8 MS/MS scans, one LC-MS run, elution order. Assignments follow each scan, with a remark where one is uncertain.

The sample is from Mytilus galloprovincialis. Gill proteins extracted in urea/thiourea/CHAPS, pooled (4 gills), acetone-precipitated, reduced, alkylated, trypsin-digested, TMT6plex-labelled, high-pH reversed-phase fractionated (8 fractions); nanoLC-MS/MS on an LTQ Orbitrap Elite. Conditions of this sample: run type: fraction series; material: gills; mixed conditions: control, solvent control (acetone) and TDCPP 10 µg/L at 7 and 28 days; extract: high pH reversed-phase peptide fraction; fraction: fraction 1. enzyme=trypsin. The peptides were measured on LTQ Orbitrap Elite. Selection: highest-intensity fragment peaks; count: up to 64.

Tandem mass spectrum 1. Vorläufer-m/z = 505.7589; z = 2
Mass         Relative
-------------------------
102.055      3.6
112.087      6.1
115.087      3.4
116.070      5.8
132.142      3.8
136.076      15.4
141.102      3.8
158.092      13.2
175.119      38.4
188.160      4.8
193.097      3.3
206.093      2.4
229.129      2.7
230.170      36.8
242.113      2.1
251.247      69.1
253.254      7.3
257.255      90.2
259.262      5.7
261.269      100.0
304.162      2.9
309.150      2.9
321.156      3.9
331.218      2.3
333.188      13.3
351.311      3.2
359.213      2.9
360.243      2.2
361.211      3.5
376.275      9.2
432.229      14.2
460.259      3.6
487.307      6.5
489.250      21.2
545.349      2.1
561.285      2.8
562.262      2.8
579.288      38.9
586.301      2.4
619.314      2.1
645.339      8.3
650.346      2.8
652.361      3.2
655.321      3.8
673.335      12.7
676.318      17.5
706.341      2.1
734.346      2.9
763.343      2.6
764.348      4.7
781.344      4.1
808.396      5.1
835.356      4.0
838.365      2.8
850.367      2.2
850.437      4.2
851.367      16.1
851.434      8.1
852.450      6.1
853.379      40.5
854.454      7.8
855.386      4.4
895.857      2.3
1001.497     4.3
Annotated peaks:
ion	m/z
y1 +R	175.119
y5	579.288
b2 +[TMT6plex]-SD	432.229
b3 +G	489.250
b4 +P	586.301
b5 +S	673.335
y1-NH3	158.092
y2-NH3	321.156
y5-NH3	562.262
b5-H2O	655.321
a5	645.339
internal GPS	242.113
R-NH3 immonium	112.087
Y immonium	136.076
tag ion	230.170
Plausible peptides:
1) [TMT6plex]-SDGPSYR, probability 95%

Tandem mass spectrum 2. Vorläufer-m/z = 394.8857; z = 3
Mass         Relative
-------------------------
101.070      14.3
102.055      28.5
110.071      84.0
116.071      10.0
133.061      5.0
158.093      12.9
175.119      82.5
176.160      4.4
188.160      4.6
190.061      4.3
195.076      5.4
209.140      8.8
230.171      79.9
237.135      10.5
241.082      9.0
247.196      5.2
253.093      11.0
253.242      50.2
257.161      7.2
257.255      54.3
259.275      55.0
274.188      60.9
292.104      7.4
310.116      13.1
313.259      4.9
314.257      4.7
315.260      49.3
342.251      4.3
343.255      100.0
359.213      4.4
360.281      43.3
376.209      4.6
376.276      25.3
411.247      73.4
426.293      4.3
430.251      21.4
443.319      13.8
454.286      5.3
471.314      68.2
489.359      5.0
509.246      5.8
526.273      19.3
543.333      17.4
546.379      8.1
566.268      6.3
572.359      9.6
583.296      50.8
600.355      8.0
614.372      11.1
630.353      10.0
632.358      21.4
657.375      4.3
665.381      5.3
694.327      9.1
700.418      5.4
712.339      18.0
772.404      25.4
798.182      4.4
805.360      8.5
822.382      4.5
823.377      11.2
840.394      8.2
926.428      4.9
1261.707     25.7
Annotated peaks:
ion	m/z
y1 +R	175.119
y2 +V	274.188
y3 +H	411.247
y4 +D	526.273
y5 +G	583.296
y6 +E	712.339
y7 +Q	840.394
b1 +[TMT6plex]-L	343.255
b2 +Q	471.314
b3 +E	600.355
b4 +G	657.375
b5 +D	772.404
y1-NH3	158.093
y2-NH3	257.161
y4-NH3	509.246
y5-NH3	566.268
y6-H2O	694.327
y7-H2O	822.382
y7-NH3	823.377
b2-NH3	454.286
a1	315.260
a2	443.319
a3	572.359
internal HV-CO	209.140
internal HV	237.135
internal DH	253.093
internal GDH	310.116
Q immonium	101.070
E immonium	102.055
H immonium	110.071
tag ion	230.171
Plausible peptides:
1) [TMT6plex]-LQEGDHVR, probability 99%

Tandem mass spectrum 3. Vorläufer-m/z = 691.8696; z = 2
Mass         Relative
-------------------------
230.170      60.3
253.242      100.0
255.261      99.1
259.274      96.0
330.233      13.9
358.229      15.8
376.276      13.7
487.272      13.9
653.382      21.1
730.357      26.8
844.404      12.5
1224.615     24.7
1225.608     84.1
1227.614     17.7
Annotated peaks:
ion	m/z
y1 +K[TMT6plex]	376.276
y3 +NY	653.382
b1 +[TMT6plex]-Q	358.229
b2 +E	487.272
b4 +QD	730.357
b5 +N	844.404
a1	330.233
tag ion	230.170
Plausible peptides:
1) [TMT6plex]-QEQDNYK[TMT6plex], probability 85%
2) something unlisted, probability 15%

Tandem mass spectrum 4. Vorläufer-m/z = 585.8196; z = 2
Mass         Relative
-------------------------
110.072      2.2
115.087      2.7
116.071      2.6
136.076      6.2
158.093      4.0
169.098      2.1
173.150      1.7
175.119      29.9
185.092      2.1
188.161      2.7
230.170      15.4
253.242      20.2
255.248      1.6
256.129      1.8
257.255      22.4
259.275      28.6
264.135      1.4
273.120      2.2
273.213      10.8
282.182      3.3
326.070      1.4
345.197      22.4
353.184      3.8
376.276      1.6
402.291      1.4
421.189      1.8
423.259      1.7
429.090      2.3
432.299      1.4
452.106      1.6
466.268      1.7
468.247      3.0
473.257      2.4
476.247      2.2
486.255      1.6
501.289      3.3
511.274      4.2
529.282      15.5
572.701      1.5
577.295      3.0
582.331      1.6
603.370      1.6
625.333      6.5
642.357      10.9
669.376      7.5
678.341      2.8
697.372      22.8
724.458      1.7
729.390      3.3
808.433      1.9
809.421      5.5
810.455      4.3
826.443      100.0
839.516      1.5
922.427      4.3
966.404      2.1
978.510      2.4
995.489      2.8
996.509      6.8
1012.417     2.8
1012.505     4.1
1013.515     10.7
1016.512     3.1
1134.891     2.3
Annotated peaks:
ion	m/z
y1 +R	175.119
y6	642.357
y7 +S	729.390
y8 +P	826.443
b1 +[TMT6plex]-D	345.197
b3 +PS	529.282
b5 +PA	697.372
b6 +L	810.455
y1-NH3	158.093
y2-NH3	273.120
y6-NH3	625.333
y8-H2O	808.433
y8-NH3	809.421
b3-H2O	511.274
b8-H2O	978.510
a3	501.289
a5	669.376
internal PA	169.098
internal PS	185.092
internal SPA	256.129
internal PAL	282.182
internal PSPA	353.184
internal PSPAL	466.268
internal PALAD	468.247
tag ion	230.170
Plausible peptides:
1) [TMT6plex]-DPSPALADR, probability 99%

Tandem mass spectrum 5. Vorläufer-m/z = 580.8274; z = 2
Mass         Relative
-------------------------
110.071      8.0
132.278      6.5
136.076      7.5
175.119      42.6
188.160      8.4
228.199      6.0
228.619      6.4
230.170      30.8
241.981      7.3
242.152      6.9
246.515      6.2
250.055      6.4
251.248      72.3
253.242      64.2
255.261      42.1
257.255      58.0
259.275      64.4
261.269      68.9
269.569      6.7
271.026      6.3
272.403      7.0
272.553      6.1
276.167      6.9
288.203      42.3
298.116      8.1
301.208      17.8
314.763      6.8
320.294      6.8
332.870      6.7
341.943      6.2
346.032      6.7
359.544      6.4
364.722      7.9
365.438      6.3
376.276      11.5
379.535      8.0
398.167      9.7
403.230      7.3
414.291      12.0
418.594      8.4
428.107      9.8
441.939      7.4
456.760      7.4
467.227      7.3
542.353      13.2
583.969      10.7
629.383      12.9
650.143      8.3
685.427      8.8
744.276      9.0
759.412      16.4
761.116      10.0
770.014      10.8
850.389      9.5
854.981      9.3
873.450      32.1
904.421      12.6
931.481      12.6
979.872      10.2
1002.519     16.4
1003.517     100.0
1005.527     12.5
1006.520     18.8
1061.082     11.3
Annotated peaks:
ion	m/z
y1 +R	175.119
y2 +I	288.203
y3 +D	403.230
b1 +[TMT6plex]-A	301.208
b2 +L	414.291
b3 +Q	542.353
b4 +S	629.383
b6 +ED	873.450
tag ion	230.170
Plausible peptides:
1) [TMT6plex]-ALQSEDIR, probability 85%
2) something unlisted, probability 15%

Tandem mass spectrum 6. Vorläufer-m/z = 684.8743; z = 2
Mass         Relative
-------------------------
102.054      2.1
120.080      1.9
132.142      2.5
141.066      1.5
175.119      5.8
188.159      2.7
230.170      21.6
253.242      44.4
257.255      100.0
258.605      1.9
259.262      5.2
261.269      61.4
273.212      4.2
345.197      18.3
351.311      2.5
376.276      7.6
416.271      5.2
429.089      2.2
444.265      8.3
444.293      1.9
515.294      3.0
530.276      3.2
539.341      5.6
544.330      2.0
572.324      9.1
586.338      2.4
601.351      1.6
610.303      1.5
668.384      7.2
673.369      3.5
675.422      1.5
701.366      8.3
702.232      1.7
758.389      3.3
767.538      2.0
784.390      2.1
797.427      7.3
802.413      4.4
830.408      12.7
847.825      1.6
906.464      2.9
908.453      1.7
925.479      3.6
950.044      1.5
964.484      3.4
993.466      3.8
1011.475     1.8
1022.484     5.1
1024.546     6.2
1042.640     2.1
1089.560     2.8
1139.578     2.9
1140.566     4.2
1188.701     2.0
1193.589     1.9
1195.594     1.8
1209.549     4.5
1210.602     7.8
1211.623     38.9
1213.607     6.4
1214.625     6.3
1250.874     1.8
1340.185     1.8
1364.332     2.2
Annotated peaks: -
Plausible peptides: unidentified

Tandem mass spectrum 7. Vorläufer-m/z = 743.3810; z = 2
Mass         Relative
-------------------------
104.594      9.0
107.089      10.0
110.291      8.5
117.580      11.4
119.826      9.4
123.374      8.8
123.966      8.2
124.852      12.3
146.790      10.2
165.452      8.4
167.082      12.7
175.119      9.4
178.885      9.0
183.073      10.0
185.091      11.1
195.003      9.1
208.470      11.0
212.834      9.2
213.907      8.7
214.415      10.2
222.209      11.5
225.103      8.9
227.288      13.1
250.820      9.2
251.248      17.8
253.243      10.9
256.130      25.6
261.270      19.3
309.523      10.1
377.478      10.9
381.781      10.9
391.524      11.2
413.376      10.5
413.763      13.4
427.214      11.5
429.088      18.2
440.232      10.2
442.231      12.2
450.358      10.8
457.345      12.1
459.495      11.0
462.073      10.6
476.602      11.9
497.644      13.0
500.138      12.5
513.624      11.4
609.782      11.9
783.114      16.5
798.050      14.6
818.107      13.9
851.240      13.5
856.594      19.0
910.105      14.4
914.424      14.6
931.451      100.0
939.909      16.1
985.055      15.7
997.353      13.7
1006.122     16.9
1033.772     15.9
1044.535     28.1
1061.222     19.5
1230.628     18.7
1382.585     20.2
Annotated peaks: -
Plausible peptides: no peptide assigned

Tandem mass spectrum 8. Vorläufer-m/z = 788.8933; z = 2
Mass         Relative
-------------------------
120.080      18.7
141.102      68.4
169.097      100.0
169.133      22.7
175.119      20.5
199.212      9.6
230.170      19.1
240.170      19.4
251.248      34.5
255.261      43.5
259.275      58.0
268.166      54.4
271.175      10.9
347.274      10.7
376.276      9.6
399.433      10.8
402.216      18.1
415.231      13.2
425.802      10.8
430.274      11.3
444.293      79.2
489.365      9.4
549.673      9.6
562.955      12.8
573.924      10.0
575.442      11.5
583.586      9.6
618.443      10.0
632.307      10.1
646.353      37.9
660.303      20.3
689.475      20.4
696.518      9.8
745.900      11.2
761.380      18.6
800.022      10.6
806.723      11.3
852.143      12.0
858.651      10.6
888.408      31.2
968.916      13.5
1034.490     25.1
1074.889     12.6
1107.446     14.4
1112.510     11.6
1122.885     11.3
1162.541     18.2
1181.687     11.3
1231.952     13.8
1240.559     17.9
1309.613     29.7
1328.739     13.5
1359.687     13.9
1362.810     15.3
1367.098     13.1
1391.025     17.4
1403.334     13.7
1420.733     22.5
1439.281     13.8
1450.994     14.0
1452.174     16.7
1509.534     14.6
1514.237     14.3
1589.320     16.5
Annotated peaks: -
Plausible peptides: none found